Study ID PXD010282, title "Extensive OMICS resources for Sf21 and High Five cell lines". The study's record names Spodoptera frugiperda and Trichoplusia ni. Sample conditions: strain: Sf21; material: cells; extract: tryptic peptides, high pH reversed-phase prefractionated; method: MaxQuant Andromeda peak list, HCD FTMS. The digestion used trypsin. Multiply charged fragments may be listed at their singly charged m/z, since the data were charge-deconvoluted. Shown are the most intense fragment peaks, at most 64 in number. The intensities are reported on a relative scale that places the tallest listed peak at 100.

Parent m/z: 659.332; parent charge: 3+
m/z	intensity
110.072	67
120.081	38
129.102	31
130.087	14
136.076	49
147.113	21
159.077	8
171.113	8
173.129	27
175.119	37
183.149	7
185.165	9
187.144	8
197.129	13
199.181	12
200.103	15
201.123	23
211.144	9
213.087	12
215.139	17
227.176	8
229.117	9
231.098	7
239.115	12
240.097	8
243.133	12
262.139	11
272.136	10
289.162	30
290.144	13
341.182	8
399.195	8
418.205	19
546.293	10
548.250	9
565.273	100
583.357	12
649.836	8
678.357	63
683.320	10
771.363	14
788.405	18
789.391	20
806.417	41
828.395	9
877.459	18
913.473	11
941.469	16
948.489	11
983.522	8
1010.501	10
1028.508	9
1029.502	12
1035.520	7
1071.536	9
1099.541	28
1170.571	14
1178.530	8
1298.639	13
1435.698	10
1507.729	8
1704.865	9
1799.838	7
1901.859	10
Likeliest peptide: GDVDLRDGLSAAQIFENR (99%)
Modifications: none
Elemental formula: C83H134N26O30
Calculated mass: 1974.9759 Da
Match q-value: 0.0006
From protein: Inosine-5'-monophosphate dehydrogenase (LOC118263464, A0A2H1UZU7)
Species: Spodoptera frugiperda
Annotated peaks:
ion	m/z
imm F	120.081
int SA	159.077
int GL	171.113
int LS-CO	173.129
y1	175.119
int AQ	200.103
int LS	201.123
int DL	229.117
y2-NH3	272.136
y2	289.162
y3	418.205
y4-NH3	548.250
y4	565.273
y5	678.357
b7	771.363
y6-H2O	788.405
y6-NH3	789.391
y6	806.417
y7	877.459
a9	913.473
b9	941.469
y8	948.489
b10-H2O	1010.501
b10	1028.508
y9	1035.520
b11	1099.541
b12	1170.571
b13	1298.639
y15	1704.865